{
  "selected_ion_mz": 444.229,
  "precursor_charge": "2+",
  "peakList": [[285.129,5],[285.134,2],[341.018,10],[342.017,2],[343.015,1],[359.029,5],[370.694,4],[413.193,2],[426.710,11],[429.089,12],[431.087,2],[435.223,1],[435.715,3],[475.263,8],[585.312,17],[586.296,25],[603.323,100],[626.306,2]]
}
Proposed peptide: FHQNVSR (very high, 99%)
Chemical formula: C38H58N14O11
Calculated monoisotopic mass: 886.4409 Da
Explained intensity: 78%
Bonds covered: 4 of 6
Marked peaks: b2 at 285.13, y6(2+) at 370.69, b3 at 413.19, prec-18(2+) at 435.22, prec-17(2+) at 435.72, y4 at 475.26, y5-18 at 585.31, y5-17 at 586.30, y5 at 603.32, b5 at 626.31

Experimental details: Organism of origin: Clostridioides difficile 630. Proteins were proteolysed with trypsin.